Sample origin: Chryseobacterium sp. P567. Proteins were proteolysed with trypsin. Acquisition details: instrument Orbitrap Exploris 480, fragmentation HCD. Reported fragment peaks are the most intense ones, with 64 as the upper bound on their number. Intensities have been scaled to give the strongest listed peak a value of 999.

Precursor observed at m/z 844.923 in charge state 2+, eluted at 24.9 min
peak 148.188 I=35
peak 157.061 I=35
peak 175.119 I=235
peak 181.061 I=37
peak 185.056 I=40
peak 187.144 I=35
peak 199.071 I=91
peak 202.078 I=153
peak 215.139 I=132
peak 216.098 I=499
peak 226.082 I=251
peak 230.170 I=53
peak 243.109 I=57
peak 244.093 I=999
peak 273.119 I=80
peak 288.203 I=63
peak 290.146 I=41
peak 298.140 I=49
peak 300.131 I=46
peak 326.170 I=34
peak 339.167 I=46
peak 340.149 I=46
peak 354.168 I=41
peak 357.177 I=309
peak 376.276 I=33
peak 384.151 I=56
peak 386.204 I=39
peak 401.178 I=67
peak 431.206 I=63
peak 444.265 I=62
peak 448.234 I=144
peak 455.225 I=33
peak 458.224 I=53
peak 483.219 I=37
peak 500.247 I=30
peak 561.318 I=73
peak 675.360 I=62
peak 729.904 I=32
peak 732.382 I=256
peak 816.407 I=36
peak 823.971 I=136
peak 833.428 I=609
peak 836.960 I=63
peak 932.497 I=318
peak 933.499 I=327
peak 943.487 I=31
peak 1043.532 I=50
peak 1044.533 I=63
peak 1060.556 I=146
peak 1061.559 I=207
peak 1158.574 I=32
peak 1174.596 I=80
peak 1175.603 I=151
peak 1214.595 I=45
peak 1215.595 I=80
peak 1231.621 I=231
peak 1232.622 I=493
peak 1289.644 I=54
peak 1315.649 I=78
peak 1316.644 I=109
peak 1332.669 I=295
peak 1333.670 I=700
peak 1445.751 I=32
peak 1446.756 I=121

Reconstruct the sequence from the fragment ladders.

The precursor at m/z 844.923 with charge 2+ has a neutral mass of 1687.831 Da.

We read the y series from the C-terminus, starting from water plus a proton (19.018):
y1 175.119: +156.101 = R
y2 288.203: +113.084 = L/I
y3 448.234: +160.031 = C(+57.02)
y4 561.318: +113.084 = L/I
y5 675.360: +114.042 = N
y6 732.382: +57.022 = G
y7 833.428: +101.046 = T
y8 932.497: +99.069 = V
y9 1060.556: +128.059 = Q
y10 1174.596: +114.040 = N
y11 1231.621: +57.025 = G
y12 1332.669: +101.048 = T
y13 1445.751: +113.082 = L/I
Interval from the last y ion to the full peptide (MH+): 243.09 = tentatively D + Q, or E + N, or G + W, order unknown

b ions: N-terminus first, starting mass one proton (1.007):
b2 244.093: +243.086 = tentatively D + Q, or E + N, or G + W, order unknown
b3 357.177: +113.084 = L/I
b4 458.224: +101.047 = T

So far the sequence reads [243.086 Da]LTGNQVTGNLC[+57.0215]LR, with masses in place of the unread parts. Read L as L or I.

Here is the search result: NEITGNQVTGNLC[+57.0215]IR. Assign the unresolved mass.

- NE: calculated 243.086, observed 243.086
The peptide's calculated mass is 1687.831 Da.

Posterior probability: 0.99
Peaks accounted for: 175.119 [y(1)+], 187.144 [internal IT-CO], 215.139 [internal IT], 216.098 [a(2)+], 226.082 [b(2)-H2O+], 243.109 [internal NQ], 244.093 [b(2)+], 273.119 [internal TGN], 288.203 [y(2)+], 300.131 [internal GNQ], 339.167 [b(3)-H2O+], 340.149 [b(3)-NH3+], 357.177 [b(3)+], 386.204 [internal ITGN], 401.178 [internal TGNQ], 431.206 [y(3)-NH3+], 448.234 [y(3)+], 458.224 [b(4)+], 561.318 [y(4)+], 675.360 [y(5)+], 732.382 [y(6)+], 816.407 [y(7)-NH3+], 833.428 [y(7)+], 932.497 [y(8)+], 933.499 [y(8)+ isotope], 1043.532 [y(9)-NH3+], 1044.533 [y(9)-NH3+ isotope], 1060.556 [y(9)+], 1174.596 [y(10)+], 1214.595 [y(11)-NH3+], 1231.621 [y(11)+], 1315.649 [y(12)-NH3+], 1316.644 [y(12)-NH3+ isotope], 1332.669 [y(12)+], 1445.751 [y(13)+]